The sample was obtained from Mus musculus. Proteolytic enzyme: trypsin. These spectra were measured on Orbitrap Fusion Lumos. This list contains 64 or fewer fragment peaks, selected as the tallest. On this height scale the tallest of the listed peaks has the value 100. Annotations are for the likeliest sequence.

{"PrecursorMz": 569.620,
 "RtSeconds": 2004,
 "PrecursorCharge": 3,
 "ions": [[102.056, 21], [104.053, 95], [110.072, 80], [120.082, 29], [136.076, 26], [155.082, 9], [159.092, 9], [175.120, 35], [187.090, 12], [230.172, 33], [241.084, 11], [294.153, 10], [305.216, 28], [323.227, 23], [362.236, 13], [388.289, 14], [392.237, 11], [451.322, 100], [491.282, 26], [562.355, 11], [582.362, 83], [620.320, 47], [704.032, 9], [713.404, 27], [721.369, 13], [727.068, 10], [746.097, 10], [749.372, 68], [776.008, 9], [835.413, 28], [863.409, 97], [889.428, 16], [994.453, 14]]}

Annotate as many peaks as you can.
| m/z | ion |
|---|---|
| 102.056 | imm E |
| 104.053 | imm M |
| 305.216 | cleaved tag |
| 362.236 | b1 |
| 451.322 | y1 |
| 491.282 | b2 |
| 582.362 | y2 |
| 620.320 | b3 |
| 713.404 | y3 |
| 721.369 | a4 |
| 749.372 | b4 |
| 835.413 | a5 |
| 863.409 | b5 |
| 994.453 | b6 |

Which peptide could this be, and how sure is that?
[TMTpro]-GEEENMMMK[TMTpro]
Match confidence: 99%